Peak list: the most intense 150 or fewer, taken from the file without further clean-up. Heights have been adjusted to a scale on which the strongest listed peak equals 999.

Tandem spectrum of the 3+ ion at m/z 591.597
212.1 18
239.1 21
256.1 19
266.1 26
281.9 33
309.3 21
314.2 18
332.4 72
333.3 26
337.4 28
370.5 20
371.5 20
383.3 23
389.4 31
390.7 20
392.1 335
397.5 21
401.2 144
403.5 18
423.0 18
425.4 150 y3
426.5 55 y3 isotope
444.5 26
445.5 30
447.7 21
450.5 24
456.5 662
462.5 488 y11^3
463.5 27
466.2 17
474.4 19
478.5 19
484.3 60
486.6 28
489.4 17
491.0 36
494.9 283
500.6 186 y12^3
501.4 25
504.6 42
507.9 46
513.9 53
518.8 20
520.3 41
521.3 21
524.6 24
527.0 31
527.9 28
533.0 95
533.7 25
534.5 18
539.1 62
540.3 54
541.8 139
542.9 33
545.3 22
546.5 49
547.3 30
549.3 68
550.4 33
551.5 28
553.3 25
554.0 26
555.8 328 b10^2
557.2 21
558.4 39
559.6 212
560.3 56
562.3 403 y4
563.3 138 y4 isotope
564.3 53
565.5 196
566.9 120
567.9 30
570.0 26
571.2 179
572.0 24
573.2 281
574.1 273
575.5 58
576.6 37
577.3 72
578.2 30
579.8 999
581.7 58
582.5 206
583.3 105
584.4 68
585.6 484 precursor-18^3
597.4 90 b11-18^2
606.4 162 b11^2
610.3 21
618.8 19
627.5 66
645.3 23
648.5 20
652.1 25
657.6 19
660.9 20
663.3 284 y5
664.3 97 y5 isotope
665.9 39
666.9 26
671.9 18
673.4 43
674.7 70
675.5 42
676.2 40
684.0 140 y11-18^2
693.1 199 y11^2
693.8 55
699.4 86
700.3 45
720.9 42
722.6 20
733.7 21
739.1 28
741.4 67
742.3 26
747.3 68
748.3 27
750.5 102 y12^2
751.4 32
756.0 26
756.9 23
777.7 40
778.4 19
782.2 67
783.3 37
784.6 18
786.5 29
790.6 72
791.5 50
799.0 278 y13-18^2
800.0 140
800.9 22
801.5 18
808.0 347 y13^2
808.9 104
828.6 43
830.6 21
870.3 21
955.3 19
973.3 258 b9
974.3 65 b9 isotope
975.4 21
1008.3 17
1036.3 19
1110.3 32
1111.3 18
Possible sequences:
#1 GTDDMRAPEHTHYSR (99%)
Modified residues: none
Molecular formula: C72H109N25O26S
Theoretical neutral mass: 1771.7696 Da
Intensity explained: 34%
Bonds covered: 7 of 14
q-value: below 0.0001
Species: Bemisia tabaci
Observed mass: 1771.769 Da

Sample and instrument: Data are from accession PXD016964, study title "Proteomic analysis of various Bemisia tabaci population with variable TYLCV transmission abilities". Sample origin: Bemisia tabaci. The sample: material: whole adult insects; medium: cotton seedlings. Cleaved with trypsin. Instrument used: LTQ Orbitrap Velos. Fragment masses are of low resolution, good to about 0.5 m/z.